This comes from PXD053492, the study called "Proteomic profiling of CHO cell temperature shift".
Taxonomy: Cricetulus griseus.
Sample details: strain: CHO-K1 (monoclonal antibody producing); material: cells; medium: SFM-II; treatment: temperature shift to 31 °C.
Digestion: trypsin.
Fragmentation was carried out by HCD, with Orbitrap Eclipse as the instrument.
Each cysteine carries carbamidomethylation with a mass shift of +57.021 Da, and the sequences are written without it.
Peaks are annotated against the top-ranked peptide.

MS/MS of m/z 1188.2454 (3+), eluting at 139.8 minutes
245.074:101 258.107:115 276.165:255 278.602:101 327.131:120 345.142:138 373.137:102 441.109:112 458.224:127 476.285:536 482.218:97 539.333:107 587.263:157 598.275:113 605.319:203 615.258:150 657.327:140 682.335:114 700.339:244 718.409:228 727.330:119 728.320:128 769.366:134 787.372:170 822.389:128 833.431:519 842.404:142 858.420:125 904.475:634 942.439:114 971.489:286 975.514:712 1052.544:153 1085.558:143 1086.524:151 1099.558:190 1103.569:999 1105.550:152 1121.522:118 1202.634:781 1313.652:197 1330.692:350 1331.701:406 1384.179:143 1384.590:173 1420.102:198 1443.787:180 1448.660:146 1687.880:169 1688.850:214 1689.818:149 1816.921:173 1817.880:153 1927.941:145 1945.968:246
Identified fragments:
245.074 ED internal
258.107 QE internal
276.165 y2
327.131 b3-H2O
345.142 b3
373.137 QED internal
458.224 b4
476.285 y4
587.263 b5
605.319 y5
657.327 y12-NH3++
682.335 b6-H2O
700.339 b6
718.409 y6
769.366 b7-H2O
787.372 b7
833.431 y7
858.420 b8
904.475 y8
971.489 b9
975.514 y9
1085.558 y10-H2O
1086.524 y10-NH3
1099.558 b10
1103.569 y10
1202.634 y11
1313.652 y12-NH3
1330.692 y12
1331.701 y12 13C
1443.787 y13
1448.660 b13
1687.880 y15
1816.921 y16
1927.941 y17-NH3
Top hit: ESQIELSALQSMMAVQEDELQVQAADLESLTR
Assignment confidence: 0.98
Formula: C148H248N40O57S2
Calculated monoisotopic mass: 3561.7178 Da
Precursor mass error: -1.0 ppm
Intensity explained: 75%
Backbone bonds with an ion: 22 of 31
Neutral mass: 3561.714 Da